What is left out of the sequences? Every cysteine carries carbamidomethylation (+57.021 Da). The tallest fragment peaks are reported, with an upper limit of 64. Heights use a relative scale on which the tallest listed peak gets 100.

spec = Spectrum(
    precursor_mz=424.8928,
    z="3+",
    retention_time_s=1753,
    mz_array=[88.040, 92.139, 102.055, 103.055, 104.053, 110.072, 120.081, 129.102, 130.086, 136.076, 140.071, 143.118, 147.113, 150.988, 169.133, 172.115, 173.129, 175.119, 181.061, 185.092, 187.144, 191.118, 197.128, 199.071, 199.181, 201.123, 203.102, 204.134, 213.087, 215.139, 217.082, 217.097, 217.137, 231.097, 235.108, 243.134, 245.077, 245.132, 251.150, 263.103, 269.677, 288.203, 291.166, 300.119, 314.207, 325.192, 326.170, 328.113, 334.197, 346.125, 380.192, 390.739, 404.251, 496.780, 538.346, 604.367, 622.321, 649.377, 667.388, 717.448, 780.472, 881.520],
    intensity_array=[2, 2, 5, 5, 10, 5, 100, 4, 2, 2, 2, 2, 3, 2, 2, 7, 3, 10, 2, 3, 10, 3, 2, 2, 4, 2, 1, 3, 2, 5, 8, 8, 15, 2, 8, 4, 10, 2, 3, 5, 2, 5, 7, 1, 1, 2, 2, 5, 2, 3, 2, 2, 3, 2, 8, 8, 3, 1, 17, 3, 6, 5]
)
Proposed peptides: {"FDETIELHIR": "99%"}
Modifications: none | Elemental formula: C57H89N15O18 | Calculated mass: 1271.6510 Da | Mass error: +4.4 ppm | Explained intensity: 68% | Backbone bonds with an ion: 7 of 9 | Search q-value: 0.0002 | Taxon: Roseburia intestinalis | Measured neutral mass: 1271.657 Da | Residues the ladder does not order: F1-D2, L7-H8
Peak labels: 88.040 [imm. D], 102.055 [imm. E], 110.072 [imm. H], 120.081 [imm. F], 175.119 [y1], 187.144 [TI-CO internal], 197.128 [TI-H2O internal], 203.102 [ET-CO internal], 213.087 [ET-H2O internal], 215.139 [TI internal], 217.082 [DE-CO internal], 231.097 [ET internal], 235.108 [a2], 243.134 [IE internal], 245.077 [DE internal], 251.150 [LH internal], 263.103 [b2], 269.677 [y4++], 288.203 [y2], 325.192 [y5-H2O++], 328.113 [DET-H2O internal], 334.197 [y5++], 346.125 [DET internal], 380.192 [ELH internal], 390.739 [y6++], 496.780 [y8-H2O++], 538.346 [y4], 649.377 [y5-H2O], 667.388 [y5], 780.472 [y6], 881.520 [y7]

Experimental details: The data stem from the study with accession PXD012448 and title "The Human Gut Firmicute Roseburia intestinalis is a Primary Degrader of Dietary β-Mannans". Material from Roseburia intestinalis L1-82 was analysed. Experimental condition: strain: L1-82; genome: PRJNA30005; medium: YCFA with 0.5% acetylated galactoglucomannan; time: mid-exponential phase. Digestion enzyme: trypsin. Fragment spectra were generated by HCD and measured on Q Exactive.